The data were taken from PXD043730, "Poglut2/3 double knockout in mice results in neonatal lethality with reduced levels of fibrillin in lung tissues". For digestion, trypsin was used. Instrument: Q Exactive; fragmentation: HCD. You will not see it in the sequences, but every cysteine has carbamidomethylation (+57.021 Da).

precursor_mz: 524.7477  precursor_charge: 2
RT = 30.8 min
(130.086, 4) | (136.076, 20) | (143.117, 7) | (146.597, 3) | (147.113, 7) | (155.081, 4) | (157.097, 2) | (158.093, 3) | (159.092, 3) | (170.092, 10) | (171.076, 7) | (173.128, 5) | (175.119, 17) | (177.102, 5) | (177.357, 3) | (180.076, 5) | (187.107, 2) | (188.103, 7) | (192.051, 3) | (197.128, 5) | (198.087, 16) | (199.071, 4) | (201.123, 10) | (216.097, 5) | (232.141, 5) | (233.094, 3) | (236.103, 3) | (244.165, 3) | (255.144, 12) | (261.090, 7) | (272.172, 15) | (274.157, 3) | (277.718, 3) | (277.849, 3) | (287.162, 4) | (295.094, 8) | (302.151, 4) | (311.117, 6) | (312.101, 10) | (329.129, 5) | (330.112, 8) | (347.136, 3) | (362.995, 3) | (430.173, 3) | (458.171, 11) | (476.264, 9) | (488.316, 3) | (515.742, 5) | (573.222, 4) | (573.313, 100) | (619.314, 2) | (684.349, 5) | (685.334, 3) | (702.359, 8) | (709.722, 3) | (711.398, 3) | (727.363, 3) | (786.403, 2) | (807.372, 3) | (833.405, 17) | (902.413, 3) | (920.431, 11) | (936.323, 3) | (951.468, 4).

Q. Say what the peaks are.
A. {"internal-PG": 155.081, "y1-NH3": 158.093, "y1": 175.119, "a2": 188.103, "b2-H2O": 198.087, "b2-NH3": 199.071, "b2": 216.097, "internal-ME-CO": 233.094, "y2-NH3": 255.144, "internal-ME": 261.090, "y2": 272.172, "y5++": 287.162, "internal-PGF": 302.151, "b3-H2O": 329.129, "b3-NH3": 330.112, "b3": 347.136, "b4-H2O": 458.171, "y4": 476.264, "p-H2O++": 515.742, "y5": 573.313, "y6-H2O": 684.349, "y6-NH3": 685.334, "y6": 702.359, "y7": 833.405, "y8-H2O": 902.413, "y8": 920.431}

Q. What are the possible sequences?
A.
1. QSMEPGFPR | almost certain

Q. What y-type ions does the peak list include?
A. y1, y2, y4, y5, y6, y7 and y8.

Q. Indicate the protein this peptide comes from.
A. Stromelysin-1 (Mmp3, P28862), residues 416 to 424.

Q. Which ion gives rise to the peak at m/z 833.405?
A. m/z 833.405 corresponds to y7, i.e. the last 7 residues (MEPGFPR), charge 1+.